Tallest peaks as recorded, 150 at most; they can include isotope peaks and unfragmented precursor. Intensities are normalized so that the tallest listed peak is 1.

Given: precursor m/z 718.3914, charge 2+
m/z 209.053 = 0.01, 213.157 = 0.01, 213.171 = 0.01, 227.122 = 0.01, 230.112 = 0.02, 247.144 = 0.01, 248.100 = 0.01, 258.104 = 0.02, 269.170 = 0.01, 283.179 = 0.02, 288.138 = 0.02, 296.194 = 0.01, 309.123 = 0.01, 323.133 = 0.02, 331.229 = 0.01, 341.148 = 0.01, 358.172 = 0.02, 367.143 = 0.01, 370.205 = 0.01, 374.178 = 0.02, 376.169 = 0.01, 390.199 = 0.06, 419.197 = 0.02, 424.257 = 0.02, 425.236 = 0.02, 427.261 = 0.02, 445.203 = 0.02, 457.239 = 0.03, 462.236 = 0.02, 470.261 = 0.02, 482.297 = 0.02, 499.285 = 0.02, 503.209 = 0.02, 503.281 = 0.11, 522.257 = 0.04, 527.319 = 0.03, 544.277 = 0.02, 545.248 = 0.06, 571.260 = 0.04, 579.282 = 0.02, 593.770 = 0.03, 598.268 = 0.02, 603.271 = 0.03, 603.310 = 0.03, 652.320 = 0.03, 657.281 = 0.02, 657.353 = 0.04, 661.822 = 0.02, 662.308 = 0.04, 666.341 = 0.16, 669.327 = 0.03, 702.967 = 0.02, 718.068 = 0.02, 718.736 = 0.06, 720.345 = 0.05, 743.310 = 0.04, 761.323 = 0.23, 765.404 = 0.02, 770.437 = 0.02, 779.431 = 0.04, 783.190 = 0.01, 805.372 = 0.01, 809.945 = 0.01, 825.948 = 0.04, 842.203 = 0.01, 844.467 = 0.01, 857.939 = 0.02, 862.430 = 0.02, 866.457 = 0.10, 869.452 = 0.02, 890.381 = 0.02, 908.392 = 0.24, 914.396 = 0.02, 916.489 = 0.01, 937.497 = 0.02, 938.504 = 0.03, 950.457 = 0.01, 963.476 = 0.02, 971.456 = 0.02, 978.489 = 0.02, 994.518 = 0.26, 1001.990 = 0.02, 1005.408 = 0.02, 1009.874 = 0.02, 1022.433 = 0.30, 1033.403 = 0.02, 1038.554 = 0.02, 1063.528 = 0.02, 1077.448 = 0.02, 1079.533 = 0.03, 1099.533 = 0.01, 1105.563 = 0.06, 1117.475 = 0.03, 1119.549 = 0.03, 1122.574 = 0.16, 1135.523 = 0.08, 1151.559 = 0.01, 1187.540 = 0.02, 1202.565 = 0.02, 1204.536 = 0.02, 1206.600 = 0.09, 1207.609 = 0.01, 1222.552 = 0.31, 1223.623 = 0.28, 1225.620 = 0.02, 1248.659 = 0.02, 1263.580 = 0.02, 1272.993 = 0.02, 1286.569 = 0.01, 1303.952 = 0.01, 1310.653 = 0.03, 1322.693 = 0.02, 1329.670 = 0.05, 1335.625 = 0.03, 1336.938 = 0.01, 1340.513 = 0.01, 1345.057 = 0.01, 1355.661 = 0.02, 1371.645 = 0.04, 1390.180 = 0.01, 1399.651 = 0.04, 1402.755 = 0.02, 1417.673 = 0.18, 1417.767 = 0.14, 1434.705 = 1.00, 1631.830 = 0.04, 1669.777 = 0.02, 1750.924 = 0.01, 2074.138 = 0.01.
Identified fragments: 1223.623 y11, 994.518 y9, 1122.574 y10, 666.341 y5, 503.281 y4, 866.457 y7, 1206.600 y11-NH3, 390.199 y3, 657.353 b7, 779.431 y6, 603.310 y11-H2O++, 770.437 b8, 499.285 b5, 358.172 int(TQGA), 1322.693 y12, 424.257 b4-H2O, 937.497 y8, 425.236 b4-NH3, 296.194 b3-H2O, 1207.609 y11-NH3 M+1, 213.157 b2
Leading candidate: LVTQGASIYIENK - very high, 99%
Modifications: none
Theoretical neutral mass: 1434.7718 Da
Precursor error: -2.5 ppm
Intensity explained: 25%
Bonds covered: 10 of 12
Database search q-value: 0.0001
Source protein: 26S proteasome non-ATPase regulatory subunit 10 (Psmd10, Q9Z2X2)
Neutral mass: 1434.768 Da
Residues whose order the peaks leave open: E11-K13

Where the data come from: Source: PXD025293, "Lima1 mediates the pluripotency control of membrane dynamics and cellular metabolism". Biological source: Mus musculus. The sample: treatment: proximity-dependent biotinylation of Lima1 interactors; extract: anti-biotin antibody enrichment of biotinylated peptides. Protease for the digest: trypsin. The data come from timsTOF Pro. Charge deconvolution was applied to those fragments whose charge was readable.